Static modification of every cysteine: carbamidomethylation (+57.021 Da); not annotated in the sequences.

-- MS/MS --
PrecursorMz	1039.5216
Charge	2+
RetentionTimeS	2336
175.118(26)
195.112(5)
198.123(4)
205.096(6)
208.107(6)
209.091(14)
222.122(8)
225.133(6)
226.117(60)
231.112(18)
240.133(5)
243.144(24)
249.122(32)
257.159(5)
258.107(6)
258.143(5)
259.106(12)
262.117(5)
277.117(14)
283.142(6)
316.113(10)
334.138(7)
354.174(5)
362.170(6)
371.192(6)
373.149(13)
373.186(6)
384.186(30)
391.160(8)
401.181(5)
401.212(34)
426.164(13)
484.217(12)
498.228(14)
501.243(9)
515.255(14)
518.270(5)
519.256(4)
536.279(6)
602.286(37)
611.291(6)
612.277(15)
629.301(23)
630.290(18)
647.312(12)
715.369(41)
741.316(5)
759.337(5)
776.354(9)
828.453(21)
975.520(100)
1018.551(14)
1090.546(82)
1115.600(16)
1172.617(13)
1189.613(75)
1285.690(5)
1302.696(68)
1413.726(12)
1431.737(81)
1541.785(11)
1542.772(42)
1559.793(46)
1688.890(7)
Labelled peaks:
mz,ion
975.520,y8
1090.546,y9
1431.737,y12
1189.613,y10
1302.696,y11
1559.793,y13
1542.772,y13-NH3
715.369,y6
602.286,y5
401.212,y3
249.122,a2
384.186,y3-NH3
175.118,y1
243.144,internal-NK
629.301,b5-H2O
828.453,y7
630.290,b5-NH3
498.228,y4-NH3
277.117,b2
515.255,y4
373.149,b3-H2O
1413.726,y12-H2O
259.106,b2-H2O
647.312,b5
1541.785,y13-H2O
501.243,b4-H2O
776.354,b6
391.160,b3
258.107,internal-QE
362.170,internal-VDF
371.192,internal-QEL
262.117,internal-FN
518.270,internal-FNKQ
257.159,internal-KQ
519.256,b4
Peptide candidates:
1. EFNKQELVDFIISNPER [almost certain]
Modifications: none
Monoisotopic mass: 2077.0480 Da
Intensity explained: 76%
Backbone bonds with an ion: 14 of 16
Protein: Uncharacterized protein (Fjoh_3614, A5FDT9)
Location: 100-116
Species: Flavobacterium johnsoniae
Measured neutral mass: 2077.029 Da
Residues the ladder does not order: E1-F2, P15-E16
Probably co-isolated: FADEAVCIGPPPSNLSYLK, 2+, precursor 1039.51. Ions: b3 334.138, y9 1018.551, y10 1115.600, y11 1172.617

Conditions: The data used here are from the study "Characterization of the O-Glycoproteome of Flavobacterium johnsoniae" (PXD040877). The analysed material came from Flavobacterium johnsoniae UW101. Sample conditions: strain: UW101; material: soluble fraction; extract: SDS-PAGE gel bands, trypsin digest. For digestion, trypsin was used. For these measurements the instrument was Orbitrap Fusion Lumos.